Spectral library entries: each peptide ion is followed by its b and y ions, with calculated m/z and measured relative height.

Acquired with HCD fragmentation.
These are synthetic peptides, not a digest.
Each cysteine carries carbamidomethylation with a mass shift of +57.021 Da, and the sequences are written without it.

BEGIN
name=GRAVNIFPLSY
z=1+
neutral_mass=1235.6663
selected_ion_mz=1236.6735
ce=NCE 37
       M/Z     I(rel) assignment
================================
   182.081         11        y1+
   214.130         42        b2+
   269.113         34        y2+
   384.235         25        b4+
   479.250         83        y4+
   498.278        100        b5+
   611.362         36        b6+
   626.318         30        y5+
   758.431         57        b7+
   855.484         11        b8+
   968.568         17        b9+
  1055.600         34       b10+
END

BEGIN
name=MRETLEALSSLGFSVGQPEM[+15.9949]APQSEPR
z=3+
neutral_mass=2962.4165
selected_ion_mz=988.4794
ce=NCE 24
       M/Z     I(rel) assignment
================================
   175.119          6        y1+
   272.172         29        y2+
   579.266         76      y10++
   644.832          6      b12++
   671.806          6      y12++
   713.358         35        y6+
   760.366          6        b6+
   784.395         18        y7+
   831.403         12        b7+
   931.430         12        y8+
   944.487         24        b8+
  1031.519         12        b9+
  1118.551         12       b10+
  1157.526        100       y10+
  1231.635         18       b11+
  1285.584          6       y11+
  1288.657         12       b12+
  1342.606         35       y12+
  1435.725          6       b13+
  1528.706          6       y14+
  1621.825         12       b15+
  1678.847          6       b16+
  1806.906         12       b17+
END

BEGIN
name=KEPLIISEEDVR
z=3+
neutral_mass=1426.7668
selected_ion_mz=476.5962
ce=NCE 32
       M/Z     I(rel) assignment
================================
   175.119         12        y1+
   258.145         16        b2+
   274.187         75        y2+
   355.198          1        b3+
   367.669          2       y6++
   389.214         12        y3+
   468.282         33        b4+
   518.257         29        y4+
   581.366         74        b5+
   647.299         26        y5+
   694.450          7        b6+
   734.332        100        y6+
   781.482          1        b7+
   847.416         17        y7+
END

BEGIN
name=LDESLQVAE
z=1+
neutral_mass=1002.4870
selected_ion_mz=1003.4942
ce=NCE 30
       M/Z     I(rel) assignment
================================
   148.060         18        y1+
   219.098         28        y2+
   229.118         66        b2+
   358.161         53        b3+
   445.193        100        b4+
   446.225         26        y4+
   558.277         69        b5+
   686.336         81        b6+
   785.404         46        b7+
END

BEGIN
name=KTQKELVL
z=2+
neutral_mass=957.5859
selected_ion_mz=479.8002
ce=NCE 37
       M/Z     I(rel) assignment
================================
   132.102        100        y1+
   230.150         15        b2+
   231.170         64        y2+
   308.177         13       b5++
   358.208         46        b3+
   364.719         38       b6++
   414.253         10       b7++
   486.303         44        b4+
   601.392         10        y5+
   615.346         38        b5+
   728.430         77        b6+
   729.451         28        y6+
   827.499         31        b7+
END

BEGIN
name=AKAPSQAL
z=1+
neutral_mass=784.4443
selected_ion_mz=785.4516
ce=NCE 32
       M/Z     I(rel) assignment
================================
   132.102          3        y1+
   200.139          5        b2+
   271.176          5        b3+
   331.198          8        y3+
   368.229          1        b4+
   418.230          6        y4+
   515.282        100        y5+
   583.320         11        b6+
   586.320         34        y6+
   654.357         15        b7+
   714.414          3        y7+
END

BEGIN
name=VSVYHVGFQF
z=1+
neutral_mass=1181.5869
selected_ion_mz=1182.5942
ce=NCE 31
       M/Z     I(rel) assignment
================================
   286.176          5        b3+
   441.213         10        y3+
   449.239          7        b4+
   586.298        100        b5+
   597.303          7        y5+
   685.367         61        b6+
   734.362         48        y6+
   742.388         26        b7+
   889.457         26        b8+
   897.425         11        y7+
  1017.515         16        b9+
END